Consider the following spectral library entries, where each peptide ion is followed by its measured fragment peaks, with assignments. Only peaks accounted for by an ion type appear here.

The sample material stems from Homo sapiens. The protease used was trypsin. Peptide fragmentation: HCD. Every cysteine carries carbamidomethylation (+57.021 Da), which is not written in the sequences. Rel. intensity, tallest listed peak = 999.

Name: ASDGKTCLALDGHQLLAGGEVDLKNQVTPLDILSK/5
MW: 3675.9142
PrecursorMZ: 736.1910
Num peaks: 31
315.1293 42 int(AGGE)
326.1686 253 int(PLD)
347.2260 119 y3
393.2399 188 y7 2+
411.2581 68 int(VTPL)
439.2530 205 int(PLDI)
460.3118 136 y4
552.3341 63 int(PLDIL)
575.3386 68 y5
663.8029 124 b13 2+
688.4194 146 y6
719.3381 44 b14-NH3 2+
720.2914 48 b7
727.8338 491 b14 2+
784.3740 359 b15 2+
784.8743 399 b15 2+ iso1
785.4769 999 y7
792.4427 56 y14 2+
832.4184 43 b16-NH3 2+
840.9241 210 b16 2+
855.4360 65 b25 3+
867.4336 44 b17-H2O 2+
876.4419 149 b17 2+
886.5275 399 y8
904.4188 137 b9
933.4614 69 b19 2+
997.9859 225 b20 2+
998.4787 337 b20 2+ iso1
1105.0312 129 b22 2+
1227.6918 69 y11
1355.7742 52 y12
Confidence: secure

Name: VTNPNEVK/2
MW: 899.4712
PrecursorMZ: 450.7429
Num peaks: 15
129.1023 43 y1-H2O
130.0865 36 y1-NH3
147.1129 40 y1
173.1286 549 a2
183.1131 132 b2-H2O
201.1235 495 b2
212.1040 22 int(NP)
216.0983 60 int(TN)
246.1808 37 y2
297.1566 58 b3-H2O
440.2149 53 int(PNEV)
489.2662 53 y4
586.3216 739 y5
700.3627 999 y6
801.4155 358 y7
Confidence: secure